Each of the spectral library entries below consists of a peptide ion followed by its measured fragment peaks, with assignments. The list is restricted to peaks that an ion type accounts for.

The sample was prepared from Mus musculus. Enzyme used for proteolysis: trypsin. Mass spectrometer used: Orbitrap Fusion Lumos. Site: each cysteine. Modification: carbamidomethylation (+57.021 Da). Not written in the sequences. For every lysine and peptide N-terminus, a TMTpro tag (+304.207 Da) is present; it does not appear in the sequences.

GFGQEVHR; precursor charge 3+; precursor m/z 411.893
(110.071,866) imm(H)
(112.087,26) imm(R-NH3)
(120.081,662) imm(F)
(156.592,105) y2^2
(157.108,31) y1-H2O
(158.092,86) y1-NH3
(175.119,576) y1
(186.087,44) int GQ
(206.126,36) y3^2
(209.139,18) int VH-CO
(237.134,71) int VH
(294.167,36) y2-H2O
(295.151,151) y2-NH3
(305.214,233) cleaved tag
(312.177,314) y2
(334.240,101) a1
(348.166,41) int EVH-H2O
(362.235,999) b1
(366.177,39) int EVH
(394.219,38) y3-NH3
(481.308,265) a2
(509.303,425) b2
(522.277,73) y4-H2O
(523.261,20) y4-NH3
(538.328,25) a3
(540.288,274) y4
(566.325,248) b3
(651.320,178) y5-NH3
(666.388,46) a4
(668.347,57) y5
(694.383,88) b4
(708.340,97) y6-NH3
(725.367,74) y6
(795.430,14) a5
(823.424,26) b5
Est. probability: 0.99

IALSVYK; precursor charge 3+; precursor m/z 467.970
(136.075,832) imm(Y)
(305.214,131) cleaved tag
(390.303,81) a1
(418.298,260) b1
(451.319,999) y1
(461.340,14) a2
(489.335,334) b2
(574.424,28) a3
(602.419,147) b3
(614.382,232) y2
(661.456,25) a4
(671.440,220) b4-H2O
(689.450,160) b4
(713.450,15) y3
(770.508,20) b5-H2O
(788.519,10) b5
Est. probability: 0.99

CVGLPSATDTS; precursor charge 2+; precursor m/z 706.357
(145.097,14) int AT-CO
(155.081,25) int AT-H2O
(157.097,49) int VG
(159.076,23) int SA
(167.081,119) int PS-H2O
(173.092,20) int AT
(185.092,105) int PS
(189.087,127) y2-H2O
(199.071,29) int TD-H2O
(207.097,80) y2
(217.081,172) int TD
(238.118,135) int PSA-H2O
(256.129,78) int PSA
(300.119,22) int TDT-H2O
(304.113,81) y3-H2O
(305.214,129) cleaved tag
(318.129,36) int TDT
(357.176,48) int PSAT
(389.168,19) int ATDT
(405.161,37) y4-H2O
(437.249,77) a1
(465.244,291) b1
(472.203,110) int PSATD
(476.198,21) y5-H2O
(536.318,74) a2
(564.313,167) b2
(573.251,17) int PSATDT
(593.339,19) a3
(621.334,999) b3
(660.282,29) y7-H2O
(678.293,30) y7
(734.417,851) b4
(890.506,23) a6
(900.490,32) b6-H2O
(918.502,66) b6
(961.543,17) a7
(971.526,16) b7-H2O
(989.538,26) b7
Est. probability: 0.99

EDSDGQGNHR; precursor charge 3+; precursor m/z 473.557
(110.071,888) imm(H)
(112.086,99) imm(R-NH3)
(156.592,95) y2^2
(158.092,163) y1-NH3
(172.071,67) int GN
(175.071,64) int DS-CO
(175.118,858) y1
(185.055,58) int DS-H2O
(186.087,88) int GQ
(203.066,89) int DS
(242.124,64) y4^2
(252.108,75) int NH
(297.640,198) y5-NH3^2
(305.213,487) cleaved tag
(312.177,174) y2
(406.261,114) a1
(434.256,570) b1
(466.214,83) y4-NH3
(483.241,999) y4
(549.282,921) b2
(594.272,182) y5-NH3
(608.319,95) a3
(611.299,153) y5
(618.304,250) b3-H2O
(636.314,349) b3
(651.295,166) y6-NH3
(668.321,354) y6
(751.341,260) b4
(783.347,98) y7
(808.361,96) b5
(870.379,63) y8
(985.404,94) y9
Est. probability: 0.99

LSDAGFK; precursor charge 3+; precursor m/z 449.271
(120.081,905) imm(F)
(203.066,14) int SD
(305.214,192) cleaved tag
(390.303,75) a1
(418.298,221) b1
(434.293,14) y1-NH3
(451.319,999) y1
(487.320,96) b2-H2O
(505.330,90) b2
(598.388,137) y2
(602.346,42) b3-H2O
(620.357,856) b3
(655.409,92) y3
(663.399,35) a4
(691.394,152) b4
(720.420,23) a5
(730.404,32) b5-H2O
(748.415,265) b5
Est. probability: 0.99